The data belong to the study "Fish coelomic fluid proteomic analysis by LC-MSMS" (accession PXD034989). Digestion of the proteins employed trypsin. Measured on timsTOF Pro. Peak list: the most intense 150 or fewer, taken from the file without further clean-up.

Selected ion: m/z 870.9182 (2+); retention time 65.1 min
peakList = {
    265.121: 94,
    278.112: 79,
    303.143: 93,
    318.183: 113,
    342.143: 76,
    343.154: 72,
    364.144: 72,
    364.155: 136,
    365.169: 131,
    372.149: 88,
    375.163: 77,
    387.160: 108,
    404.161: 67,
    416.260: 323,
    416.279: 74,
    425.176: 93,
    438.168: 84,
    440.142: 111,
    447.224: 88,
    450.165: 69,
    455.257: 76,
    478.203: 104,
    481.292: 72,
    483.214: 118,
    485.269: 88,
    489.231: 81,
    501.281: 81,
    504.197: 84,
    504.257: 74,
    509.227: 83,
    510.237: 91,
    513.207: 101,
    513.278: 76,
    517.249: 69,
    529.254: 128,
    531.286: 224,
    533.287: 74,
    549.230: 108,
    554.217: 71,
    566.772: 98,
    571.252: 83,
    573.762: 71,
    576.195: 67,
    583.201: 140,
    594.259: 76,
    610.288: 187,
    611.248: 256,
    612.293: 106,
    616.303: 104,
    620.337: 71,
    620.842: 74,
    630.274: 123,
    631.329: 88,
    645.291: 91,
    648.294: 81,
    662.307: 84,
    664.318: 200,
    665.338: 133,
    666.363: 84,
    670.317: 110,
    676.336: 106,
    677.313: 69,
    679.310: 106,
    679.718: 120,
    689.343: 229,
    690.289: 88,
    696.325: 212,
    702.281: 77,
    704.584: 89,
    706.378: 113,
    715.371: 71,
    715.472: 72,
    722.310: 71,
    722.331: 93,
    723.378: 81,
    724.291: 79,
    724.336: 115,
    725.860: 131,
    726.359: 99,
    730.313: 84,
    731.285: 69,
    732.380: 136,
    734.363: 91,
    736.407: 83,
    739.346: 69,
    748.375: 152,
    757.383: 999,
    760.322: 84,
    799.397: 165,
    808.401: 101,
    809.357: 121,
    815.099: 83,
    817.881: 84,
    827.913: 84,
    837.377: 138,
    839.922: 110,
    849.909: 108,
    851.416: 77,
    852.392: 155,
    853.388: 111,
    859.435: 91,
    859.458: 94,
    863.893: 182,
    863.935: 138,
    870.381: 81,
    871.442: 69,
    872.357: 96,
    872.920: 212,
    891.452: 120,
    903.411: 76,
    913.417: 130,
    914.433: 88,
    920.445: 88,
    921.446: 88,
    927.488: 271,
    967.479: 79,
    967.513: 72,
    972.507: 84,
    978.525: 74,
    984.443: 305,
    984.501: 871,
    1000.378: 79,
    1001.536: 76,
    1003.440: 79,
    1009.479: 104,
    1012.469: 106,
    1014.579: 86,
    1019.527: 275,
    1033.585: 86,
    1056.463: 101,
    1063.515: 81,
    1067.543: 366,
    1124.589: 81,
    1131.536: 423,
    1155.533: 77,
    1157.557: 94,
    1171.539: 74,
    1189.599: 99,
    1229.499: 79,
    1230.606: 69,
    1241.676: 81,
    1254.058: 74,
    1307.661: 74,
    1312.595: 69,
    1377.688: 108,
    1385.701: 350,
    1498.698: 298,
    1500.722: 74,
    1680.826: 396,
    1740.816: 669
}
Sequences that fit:
#1 YEAFVM[Oxidation]GGLPEDGLAR [high, 90%]
Chemical formula: C77H117N19O25S
Monoisotopic mass: 1739.8189 Da
Error: +1.7 ppm
Share of listed intensity explained: 30%
Bond coverage: 8 of 15
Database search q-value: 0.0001
Neutral mass: 1739.822 Da
Order not fixed by the main ion series: Y1-A3, G8-L9, P10-E11, G13-R16
Peak assignments: 265.121 [a2] | 318.183 [int(AFV)] | 364.155 [b3] | 416.260 [y4] | 447.224 [int(EAFV)] | 513.278 [y5-H2O] | 531.286 [y5] | 610.288 [b5] | 689.343 [y13^2] | 757.383 [y7] | 920.445 [b9-CH4SO] | 921.446 [b9-CH4SO M+1] | 927.488 [y9] | 967.479 [y10-NH3] | 984.443 [b9] | 984.501 [y10] | 1067.543 [y11-CH4SO] | 1131.536 [y11] | 1230.606 [y12] | 1377.688 [y13] | 1740.816 [p]